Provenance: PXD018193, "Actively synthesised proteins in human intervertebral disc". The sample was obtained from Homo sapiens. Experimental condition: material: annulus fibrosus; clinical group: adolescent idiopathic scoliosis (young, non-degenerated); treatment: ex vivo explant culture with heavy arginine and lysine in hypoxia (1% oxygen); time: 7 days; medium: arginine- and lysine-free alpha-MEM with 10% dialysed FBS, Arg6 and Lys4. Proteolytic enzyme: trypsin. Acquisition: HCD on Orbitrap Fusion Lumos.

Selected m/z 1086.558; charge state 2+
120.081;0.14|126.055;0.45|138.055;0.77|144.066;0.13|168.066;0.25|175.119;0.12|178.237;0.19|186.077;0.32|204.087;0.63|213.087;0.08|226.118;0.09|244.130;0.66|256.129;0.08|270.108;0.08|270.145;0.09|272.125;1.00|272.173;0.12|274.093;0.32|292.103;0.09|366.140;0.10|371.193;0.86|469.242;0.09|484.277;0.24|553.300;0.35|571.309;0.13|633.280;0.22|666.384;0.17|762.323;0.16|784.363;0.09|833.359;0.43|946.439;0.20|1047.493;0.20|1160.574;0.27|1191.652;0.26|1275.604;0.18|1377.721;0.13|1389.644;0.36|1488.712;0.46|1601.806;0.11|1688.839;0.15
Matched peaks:
mz,ion
175.119,y1 +R
272.173,y2 +P
633.280,y5 +SNC(cam)
762.323,y6 +E
833.359,y7 +A
946.439,y8 +I
1047.493,y9 +T
1160.574,y10 +L
1275.604,y11 +D
1389.644,y12 +N
1488.712,y13 +V
1601.806,y14 +I
1688.839,y15 +S
272.125,b2 +(cam)-DV
371.193,b3 +V
484.277,b4 +L
571.309,b5 +S
553.300,b5-18
666.384,b6-18
244.130,a2
Candidate: (cam)-DVVLSIVNDLTIAESNC(cam)PR
Certainty: 60%
Runners-up: D(cam)VVLSIVNDLTIAESNC(cam)PR 10%
The doubt is over which residue is modified.
Neutral mass: 2171.101 Da